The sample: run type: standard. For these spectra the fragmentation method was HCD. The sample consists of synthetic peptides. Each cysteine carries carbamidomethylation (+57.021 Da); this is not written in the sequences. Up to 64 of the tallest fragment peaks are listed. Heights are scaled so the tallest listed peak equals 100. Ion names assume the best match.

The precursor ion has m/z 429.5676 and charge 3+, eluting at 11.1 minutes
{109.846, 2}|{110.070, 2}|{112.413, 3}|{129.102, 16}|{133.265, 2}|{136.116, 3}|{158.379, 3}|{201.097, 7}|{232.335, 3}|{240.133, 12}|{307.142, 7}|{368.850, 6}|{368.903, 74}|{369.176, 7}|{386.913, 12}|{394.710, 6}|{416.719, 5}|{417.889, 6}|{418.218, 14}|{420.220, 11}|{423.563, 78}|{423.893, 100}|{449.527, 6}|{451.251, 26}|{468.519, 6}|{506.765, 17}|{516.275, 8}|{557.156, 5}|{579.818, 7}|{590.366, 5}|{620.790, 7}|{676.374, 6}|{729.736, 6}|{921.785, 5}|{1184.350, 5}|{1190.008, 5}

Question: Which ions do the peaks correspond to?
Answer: 307.142: y2 +CK | 420.220: y3 +I | 676.374: y5 +QK | 451.251: y7++ +PQ | 579.818: y9++ +KE | 129.102: y1-H2O | 506.765: y8-H2O++ | 240.133: b2-NH3 | 369.176: b3-NH3 | 423.563: parent-H2O+++ | 423.893: parent-NH3+++

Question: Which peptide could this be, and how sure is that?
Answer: QKEPQQKICK (99%)

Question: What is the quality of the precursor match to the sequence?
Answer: The error is -0.2 ppm, given a calculated m/z of 429.5677.

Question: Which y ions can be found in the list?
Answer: y2, y3, y5, y7 and y9.

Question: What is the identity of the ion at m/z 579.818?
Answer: Peak at m/z 579.818, assigned y9++: the last 9 residues (KEPQQKICK), charge 2+.